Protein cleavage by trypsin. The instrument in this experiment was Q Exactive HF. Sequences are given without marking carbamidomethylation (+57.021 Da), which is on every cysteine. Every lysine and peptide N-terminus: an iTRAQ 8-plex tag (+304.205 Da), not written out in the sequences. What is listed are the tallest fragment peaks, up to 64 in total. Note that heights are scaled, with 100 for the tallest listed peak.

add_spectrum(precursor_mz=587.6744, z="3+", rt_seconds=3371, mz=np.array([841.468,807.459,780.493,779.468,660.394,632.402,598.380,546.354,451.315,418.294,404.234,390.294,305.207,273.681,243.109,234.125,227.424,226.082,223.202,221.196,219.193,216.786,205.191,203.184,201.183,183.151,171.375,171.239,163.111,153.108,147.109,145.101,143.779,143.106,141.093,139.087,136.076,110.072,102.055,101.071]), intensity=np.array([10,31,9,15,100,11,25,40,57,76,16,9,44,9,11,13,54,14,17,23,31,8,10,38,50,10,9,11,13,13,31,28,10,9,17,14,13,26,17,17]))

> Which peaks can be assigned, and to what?
mz,ion
101.07,imm Q
102.06,imm E
418.29,b1
451.32,y1
546.35,b2
598.38,y2
632.40,a3
660.39,b3
779.47,a4
807.46,b4
841.47,y4

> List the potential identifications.
IQNFLNEFK 99%

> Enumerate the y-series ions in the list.
y1, y2 and y4.

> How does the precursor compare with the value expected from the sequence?
From the calculated m/z, 587.6767, an error of -3.9 ppm follows.

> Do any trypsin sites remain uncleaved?
There are none.

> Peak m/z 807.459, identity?
That's b4 at m/z 807.459, in other words the first 4 residues (IQNF), charge 1+.